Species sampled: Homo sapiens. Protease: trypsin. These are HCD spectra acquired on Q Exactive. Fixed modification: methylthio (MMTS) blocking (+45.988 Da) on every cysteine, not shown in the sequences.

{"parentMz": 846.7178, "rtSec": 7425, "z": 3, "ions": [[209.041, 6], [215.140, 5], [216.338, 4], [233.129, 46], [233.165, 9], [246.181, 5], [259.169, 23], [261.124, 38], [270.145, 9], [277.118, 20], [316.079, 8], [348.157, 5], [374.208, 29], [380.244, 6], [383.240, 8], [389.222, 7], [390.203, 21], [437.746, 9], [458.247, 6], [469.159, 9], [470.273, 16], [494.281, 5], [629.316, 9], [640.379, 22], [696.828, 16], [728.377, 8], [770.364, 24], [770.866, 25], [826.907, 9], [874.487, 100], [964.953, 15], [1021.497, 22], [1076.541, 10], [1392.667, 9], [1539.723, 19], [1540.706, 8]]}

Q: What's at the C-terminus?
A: Lysine, symbol K.

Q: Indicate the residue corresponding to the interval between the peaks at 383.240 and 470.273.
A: Taking the difference yields 87.033, in agreement with serine (S), residue mass 87.032.

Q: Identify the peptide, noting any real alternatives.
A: CSPYLFEIFNSDSDPHGISHVK (very high)

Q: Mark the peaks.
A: y8 at 874.49, internal PY-28 at 233.13, internal PY at 261.12, internal PYL at 374.21, y14^2+i at 770.87, y14^2 at 770.36, y18^2 at 1021.50, y6 at 640.38, internal LFE at 390.20, internal FE at 277.12, y14 at 1539.72, y4 at 470.27, y13^2 at 696.83, y17^2 at 964.95, y10 at 1076.54, y13 at 1392.67, y15^2 at 826.91, y8^2 at 437.75, internal PHGISH at 629.32, b3-18 at 316.08, y3 at 383.24, y7^2 at 389.22, a2 at 209.04, internal SPY at 348.16, y2 at 246.18

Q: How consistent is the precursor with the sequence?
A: The calculated m/z is 846.7191, so the error is -1.6 ppm.

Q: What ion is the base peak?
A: Assignment for m/z 874.487: y8, i.e. the last 8 residues (PHGISHVK), charge 1+.